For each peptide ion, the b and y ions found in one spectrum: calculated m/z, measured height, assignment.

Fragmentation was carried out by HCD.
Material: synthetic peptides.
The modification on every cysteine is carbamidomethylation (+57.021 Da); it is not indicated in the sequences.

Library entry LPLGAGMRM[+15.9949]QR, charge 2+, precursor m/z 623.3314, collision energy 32
m/z 175.119; h 100.00; label y1
m/z 211.144; h 79.44; label b2
m/z 303.178; h 14.62; label y2
m/z 324.228; h 13.56; label b3
m/z 381.250; h 11.72; label b4
m/z 397.692; h 6.38; label y6^2+
m/z 450.213; h 8.25; label y3
m/z 452.287; h 15.27; label b5
m/z 566.789; h 66.94; label y10^2+
m/z 796.450; h 8.23; label b8
m/z 1035.519; h 6.85; label y9
m/z 1071.544; h 22.71; label b10

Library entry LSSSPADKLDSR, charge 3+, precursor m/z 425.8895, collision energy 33
m/z 175.119; h 12.36; label y1
m/z 201.123; h 20.48; label b2
m/z 262.151; h 85.50; label y2
m/z 309.682; h 2.24; label y5^2+
m/z 367.196; h 4.75; label y6^2+
m/z 377.178; h 10.49; label y3
m/z 402.714; h 6.95; label y7^2+
m/z 450.245; h 2.04; label b9^2+
m/z 451.241; h 100.00; label y8^2+
m/z 490.262; h 18.69; label y4
m/z 494.757; h 24.78; label y9^2+
m/z 538.273; h 18.19; label y10^2+
m/z 581.789; h 28.52; label y11^2+
m/z 618.357; h 21.11; label y5
m/z 733.384; h 25.24; label y6
m/z 804.421; h 20.54; label y7
m/z 901.474; h 37.04; label y8
m/z 988.506; h 4.45; label y9

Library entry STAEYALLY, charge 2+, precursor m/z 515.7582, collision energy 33
m/z 182.081; h 100.00; label y1
m/z 189.087; h 3.98; label b2
m/z 295.165; h 16.13; label y2
m/z 389.167; h 7.18; label b4
m/z 552.230; h 6.30; label b5
m/z 736.351; h 4.96; label b7